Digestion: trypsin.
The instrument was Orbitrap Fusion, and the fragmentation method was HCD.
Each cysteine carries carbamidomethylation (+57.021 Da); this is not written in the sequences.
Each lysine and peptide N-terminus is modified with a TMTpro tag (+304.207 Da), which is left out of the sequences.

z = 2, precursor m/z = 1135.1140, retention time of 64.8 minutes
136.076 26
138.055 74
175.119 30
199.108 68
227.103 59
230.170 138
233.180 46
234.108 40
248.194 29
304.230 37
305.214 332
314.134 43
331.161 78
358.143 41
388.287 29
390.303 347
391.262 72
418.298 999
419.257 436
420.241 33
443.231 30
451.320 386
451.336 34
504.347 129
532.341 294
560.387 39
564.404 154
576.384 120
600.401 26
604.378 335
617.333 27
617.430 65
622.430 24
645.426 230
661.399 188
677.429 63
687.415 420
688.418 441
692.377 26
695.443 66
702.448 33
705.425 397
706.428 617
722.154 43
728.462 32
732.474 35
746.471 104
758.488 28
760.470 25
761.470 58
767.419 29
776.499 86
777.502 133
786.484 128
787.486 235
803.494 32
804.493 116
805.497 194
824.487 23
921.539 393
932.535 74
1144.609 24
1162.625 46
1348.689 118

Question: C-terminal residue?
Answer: Lysine (K)

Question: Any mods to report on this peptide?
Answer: No, nothing to report.

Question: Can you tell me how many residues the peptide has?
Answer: Its length is 15 residues.

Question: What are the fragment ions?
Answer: {"451.320": "y1", "564.404": "y2", "695.443": "y3", "824.487": "y4", "921.539": "y5", "419.257": "b1", "532.341": "b2", "645.426": "b3", "746.471": "b4", "803.494": "b5", "932.535": "b6", "1162.625": "b8", "1348.689": "b10", "677.429": "y3-18", "728.462": "b4-18", "1144.609": "b8-18", "391.262": "a1", "504.347": "a2", "617.430": "a3", "358.143": "internal PEM", "305.214": "cleaved tag"}

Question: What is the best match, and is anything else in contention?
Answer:
* NLLTGETEADPEMIK 0.99

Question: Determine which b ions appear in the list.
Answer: b1, b2, b3, b4, b5, b6, b8 and b10.

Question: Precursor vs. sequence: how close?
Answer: Calculation gives m/z 1135.1157, hence an error of -1.5 ppm.